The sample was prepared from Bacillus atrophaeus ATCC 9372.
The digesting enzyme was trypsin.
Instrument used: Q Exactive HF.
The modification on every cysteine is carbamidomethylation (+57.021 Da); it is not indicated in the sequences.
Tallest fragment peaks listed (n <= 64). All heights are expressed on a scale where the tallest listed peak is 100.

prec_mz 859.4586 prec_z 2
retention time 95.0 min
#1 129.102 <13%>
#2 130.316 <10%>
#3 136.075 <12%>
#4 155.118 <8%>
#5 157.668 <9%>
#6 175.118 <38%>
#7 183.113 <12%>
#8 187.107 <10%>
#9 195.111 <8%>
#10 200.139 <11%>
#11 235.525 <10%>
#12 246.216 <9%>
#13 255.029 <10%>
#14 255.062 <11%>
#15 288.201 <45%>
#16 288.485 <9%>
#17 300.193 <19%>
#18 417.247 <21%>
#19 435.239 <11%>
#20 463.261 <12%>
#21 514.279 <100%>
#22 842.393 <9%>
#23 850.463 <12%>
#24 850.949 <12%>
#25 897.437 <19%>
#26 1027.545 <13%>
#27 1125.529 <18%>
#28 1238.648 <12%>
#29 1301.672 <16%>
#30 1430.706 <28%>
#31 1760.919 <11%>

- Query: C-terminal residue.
  R = arginine.

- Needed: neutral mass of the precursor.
  1716.903 Da; that is (m/z − 1.00728) times 2.

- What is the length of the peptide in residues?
  14 residues.

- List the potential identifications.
  SVLYIDLPERDELR - 0.99

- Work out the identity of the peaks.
  immonium Y at 136.08, y1 at 175.12, b2 at 187.11, y2 at 288.20, b3 at 300.19, y3 at 417.25, b4 at 463.26, y8^2+ at 514.28, precursor-18^2+ at 850.46, precursor-17^2+ at 850.95, y7-17 at 897.44, y8 at 1027.55, y10-17 at 1238.65, b11 at 1301.67, b12 at 1430.71

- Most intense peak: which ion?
  At m/z 514.279: y8^2+, corresponding to the last 8 residues (LPERDELR), charge 2+.